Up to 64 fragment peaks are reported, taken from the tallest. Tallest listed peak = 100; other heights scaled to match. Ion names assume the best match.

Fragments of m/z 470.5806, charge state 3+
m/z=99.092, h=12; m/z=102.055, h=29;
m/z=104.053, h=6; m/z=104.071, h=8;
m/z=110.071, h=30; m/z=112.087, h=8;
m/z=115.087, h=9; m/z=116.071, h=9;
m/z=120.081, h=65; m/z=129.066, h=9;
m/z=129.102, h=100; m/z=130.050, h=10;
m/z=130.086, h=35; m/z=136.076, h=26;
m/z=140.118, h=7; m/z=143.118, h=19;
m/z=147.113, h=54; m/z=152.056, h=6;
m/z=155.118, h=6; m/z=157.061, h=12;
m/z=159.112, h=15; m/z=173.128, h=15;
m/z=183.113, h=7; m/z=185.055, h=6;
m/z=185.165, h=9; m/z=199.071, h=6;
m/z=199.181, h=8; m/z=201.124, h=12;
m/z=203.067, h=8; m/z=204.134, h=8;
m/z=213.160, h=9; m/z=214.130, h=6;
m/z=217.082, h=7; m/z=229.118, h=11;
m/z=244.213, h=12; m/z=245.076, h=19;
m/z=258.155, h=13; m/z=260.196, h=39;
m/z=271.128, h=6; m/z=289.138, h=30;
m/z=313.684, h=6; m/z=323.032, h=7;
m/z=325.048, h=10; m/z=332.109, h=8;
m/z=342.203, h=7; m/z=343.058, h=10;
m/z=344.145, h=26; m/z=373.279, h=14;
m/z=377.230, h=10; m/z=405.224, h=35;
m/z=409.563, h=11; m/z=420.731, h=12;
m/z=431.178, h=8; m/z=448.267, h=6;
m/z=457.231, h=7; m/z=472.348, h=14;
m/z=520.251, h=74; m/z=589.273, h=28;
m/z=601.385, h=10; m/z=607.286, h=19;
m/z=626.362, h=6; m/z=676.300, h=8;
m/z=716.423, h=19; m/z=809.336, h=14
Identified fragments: 102.055 E immonium, 112.087 R-17 immonium, 120.081 F immonium, 129.102 y1-18, 130.086 y1-17, 147.113 y1, 185.055 internal DS-18, 185.165 internal VI-28, 201.124 internal EV-28, 203.067 internal DS, 213.160 internal VI, 217.082 internal DE-28, 229.118 internal EV, 245.076 internal DE, 258.155 b2, 260.196 y2, 332.109 internal SDE, 342.203 internal EVI, 344.145 internal DEV, 373.279 y3, 377.230 a3, 405.224 b3, 431.178 internal SDEV, 457.231 internal DEVI, 472.348 y4, 520.251 b4, 589.273 b5-18, 601.385 y5, 607.286 b5, 676.300 b6-18, 716.423 y6, 809.336 b7
Rank 1: RTFDSSDEVILK (99%)
Modifications: none | Formula: C61H100N16O22 | Calculated mass: 1408.7198 Da | Precursor error: +0.1 ppm | Backbone bonds with an ion: 10 of 11 | Source protein: Histone lysine demethylase PHF8 (PHF8, Q9UPP1) | Protein positions: 130-141 | Measured neutral mass: 1408.720 Da

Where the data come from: The biological material was derived from Homo sapiens. The sample: material: kidney tumour tissue; clinical group: renal cell carcinoma; extract: HLA class I immunopeptides (W6/32 immunoprecipitation); fraction: 2. Take into account that no protease digestion was applied to these peptides. Acquired on Q Exactive HF.